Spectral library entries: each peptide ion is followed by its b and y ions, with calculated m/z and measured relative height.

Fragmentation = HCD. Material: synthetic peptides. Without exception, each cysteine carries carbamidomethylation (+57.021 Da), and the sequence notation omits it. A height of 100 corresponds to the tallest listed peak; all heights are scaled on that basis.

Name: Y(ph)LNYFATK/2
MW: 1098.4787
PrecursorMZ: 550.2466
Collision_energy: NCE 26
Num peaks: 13
147.1128 12 y1
248.1605 18 y2
319.1976 22 y3
357.1210 25 b2
428.7318 2 y7(2+)
466.2660 33 y4
471.1639 8 b3
629.3293 38 y5
634.2272 13 b4
743.3723 100 y6
781.2957 3 b5
852.3328 2 b6
856.4564 10 y7

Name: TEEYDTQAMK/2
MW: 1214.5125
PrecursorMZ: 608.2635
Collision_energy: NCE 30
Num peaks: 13
147.1128 11 y1
231.0975 93 b2
278.1533 11 y2
349.1904 15 y3
360.1401 23 b3
428.6971 3 y7(2+)
477.2490 7 y4
578.2966 28 y5
638.2304 2 b5
693.3236 39 y6
856.3869 59 y7
985.4295 100 y8
1114.4722 7 y9

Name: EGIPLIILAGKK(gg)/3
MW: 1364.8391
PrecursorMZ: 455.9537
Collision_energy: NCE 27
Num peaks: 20
187.0713 15 b2
259.1583 2 y4(2+)
261.1557 14 y1
300.1554 7 b3
315.7003 9 y5(2+)
372.2423 5 y6(2+)
389.2507 11 y2
397.2082 5 b4
428.7844 2 y7(2+)
446.2722 54 y3
510.2922 27 b5
517.3093 100 y4
533.8528 50 y9(2+)
623.3763 44 b6
630.3933 86 y5
736.4603 19 b7
743.4774 46 y6
849.5444 1 b8
856.5615 24 y7
969.6455 4 y8

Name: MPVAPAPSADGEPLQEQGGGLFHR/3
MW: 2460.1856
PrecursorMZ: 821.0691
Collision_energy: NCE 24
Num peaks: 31
175.1190 4 y1
229.1005 4 b2
312.1779 3 y2
328.1689 18 b3
399.2061 31 b4
436.2303 3 y8(2+)
459.2463 3 y3
496.2588 1 b5
500.7516 1 y9(2+)
564.7809 3 y10(2+)
567.2960 7 b6
669.8493 24 y12(2+)
686.3733 3 y6
743.3947 15 y7
762.8813 6 y14(2+)
820.3948 1 y15(2+)
822.4178 1 b9
871.4533 7 y8
937.4448 3 b10
947.9557 27 y18(2+)
983.4743 6 y19(2+)
1000.4959 9 y9
1032.0007 100 y20(2+)
1067.5193 22 y21(2+)
1117.0535 9 y22(2+)
1123.5088 22 b12
1128.5544 7 y10
1165.5798 6 y23(2+)
1333.6456 4 b14
1338.6913 6 y12
1524.7554 3 y14

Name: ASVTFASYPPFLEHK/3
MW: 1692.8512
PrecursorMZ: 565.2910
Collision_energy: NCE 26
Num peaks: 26
147.1128 6 y1
159.0764 19 b2
258.1448 6 b3
284.1717 8 y2
359.1925 15 b4
385.7134 3 y6(2+)
413.2143 3 y3
434.2398 100 y7(2+)
506.2609 4 b5
515.7715 11 y8(2+)
526.2984 4 y4
559.2875 24 y9(2+)
577.2980 2 b6
594.8060 30 y10(2+)
664.3301 2 b7
668.3402 36 y11(2+)
673.3668 4 y5
718.8641 47 y12(2+)
768.3983 14 y13(2+)
770.4196 34 y6
811.9143 6 y14(2+)
827.3934 1 b8
867.4723 92 y7
1030.5356 9 y8
1117.5676 12 y9
1188.6047 8 y10

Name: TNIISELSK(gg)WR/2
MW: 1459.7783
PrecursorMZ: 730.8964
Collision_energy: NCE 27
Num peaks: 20
175.1190 5 y1
216.0979 61 b2
329.1819 62 b3
361.1983 11 y2
442.2660 12 b4
529.2980 2 b5
566.8091 3 y8(2+)
603.3362 10 y3
623.3511 5 y9(2+)
658.3406 5 b6
680.3726 2 y10(2+)
690.3682 29 y4
771.4247 3 b7
803.4523 21 y5
858.4567 2 b8
932.4948 19 y6
1019.5269 100 y7
1100.5946 2 b9
1132.6110 54 y8
1245.6949 9 y9

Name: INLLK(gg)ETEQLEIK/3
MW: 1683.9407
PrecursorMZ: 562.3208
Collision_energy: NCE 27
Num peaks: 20
147.1128 18 y1
228.1343 78 b2
260.1969 25 y2
341.2183 35 b3
389.2395 7 y3
430.7398 5 y7(2+)
454.3024 8 b4
502.3235 21 y4
592.3195 4 b9(2+)
616.3301 77 y9(2+)
630.3821 32 y5
672.8721 73 y10(2+)
729.4141 100 y11(2+)
759.4247 35 y6
786.4356 66 y12(2+)
825.4828 5 b6
860.4724 36 y7
989.5150 34 y8
1231.6528 17 y9
1344.7369 4 y10

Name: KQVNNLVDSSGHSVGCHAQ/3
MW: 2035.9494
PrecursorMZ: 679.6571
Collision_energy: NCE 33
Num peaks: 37
147.0764 100 y1
218.1135 19 y2
257.1608 17 b2
258.1052 19 y4(2+)
292.6612 2 b5(2+)
349.2032 4 b6(2+)
355.1725 21 y3
356.2292 15 b3
448.1956 15 y8(2+)
470.2722 6 b4
476.7063 9 y9(2+)
515.2031 9 y4
563.7383 19 y11(2+)
572.2245 28 y5
584.3151 19 b5
621.2518 9 y12(2+)
640.3231 15 b12(2+)
670.7860 13 y13(2+)
671.2930 28 y6
683.8391 19 b13(2+)
697.3992 15 b6
758.3250 36 y7
761.8840 11 b15(2+)
784.3495 9 y15(2+)
841.3710 11 y16(2+)
841.8994 45 b16(2+)
890.9052 11 y17(2+)
895.3839 6 y8
910.4288 6 b17(2+)
945.9474 13 b18(2+)
952.4054 11 y9
954.9345 17 y18(2+)
1039.4374 6 y10
1126.4695 6 y11
1142.5801 6 b11
1241.4963 15 y12
1340.5648 6 y13

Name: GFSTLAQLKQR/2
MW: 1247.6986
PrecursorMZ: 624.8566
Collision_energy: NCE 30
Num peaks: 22
175.1190 10 y1
205.0972 23 b2
292.1292 9 b3
303.1775 16 y2
372.2298 7 y6(2+)
393.1768 2 b4
428.7718 13 y7(2+)
431.2725 20 y3
479.2956 19 y8(2+)
506.2609 5 b5
522.8116 56 y9(2+)
544.3566 20 y4
577.2980 3 b6
596.3458 8 y10(2+)
672.4152 39 y5
705.3566 1 b7
743.4523 100 y6
818.4407 1 b8
856.5363 37 y7
957.5840 21 y8
1044.6160 31 y9
1074.5942 4 b10

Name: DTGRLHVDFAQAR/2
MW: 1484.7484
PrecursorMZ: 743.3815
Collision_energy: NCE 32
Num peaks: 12
175.1190 17 y1
430.2045 8 b4
447.7250 4 b8(2+)
592.3202 46 y5
620.8071 4 b11(2+)
685.8680 100 y12(2+)
707.3471 8 y6
779.4158 8 b7
806.4155 8 y7
894.4428 29 b8
943.4744 8 y8
1056.5585 8 y9